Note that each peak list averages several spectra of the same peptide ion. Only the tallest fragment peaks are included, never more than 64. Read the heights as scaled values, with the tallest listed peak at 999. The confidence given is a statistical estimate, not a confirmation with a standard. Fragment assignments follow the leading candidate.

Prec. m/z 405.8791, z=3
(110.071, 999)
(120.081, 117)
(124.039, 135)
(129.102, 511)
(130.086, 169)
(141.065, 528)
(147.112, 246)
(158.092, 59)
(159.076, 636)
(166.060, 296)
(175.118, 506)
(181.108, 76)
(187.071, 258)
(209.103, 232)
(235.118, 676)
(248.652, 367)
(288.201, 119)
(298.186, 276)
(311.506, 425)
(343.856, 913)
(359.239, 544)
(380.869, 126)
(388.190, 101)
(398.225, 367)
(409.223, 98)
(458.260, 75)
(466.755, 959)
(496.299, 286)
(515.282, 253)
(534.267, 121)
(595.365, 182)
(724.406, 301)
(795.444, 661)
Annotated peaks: 175.118 is y1, 288.201 is y2, 359.239 is y3, 496.299 is y4, 248.652 is y4^2, 595.365 is y5, 298.186 is y5^2, 724.406 is y6, 795.444 is y7, 398.225 is y7^2, 466.755 is y8^2, 311.506 is y8^3, 515.282 is y9^2, 343.856 is y9^3, 187.071 is b2, 158.092 is y1-NH3, 159.076 is a2, 181.108 is internal HA-CO, 209.103 is internal HA, 235.118 is internal PH, 534.267 is internal PHAEV, 110.071 is imm(H)
Assignment: GEPHAEVHALR (very strong)
Calculated mass: 1214.6156 Da
Cleavages seen: 9 of 10
Species: Escherichia coli

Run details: Sample organism: Escherichia coli. MS2 fragmentation method: HCD.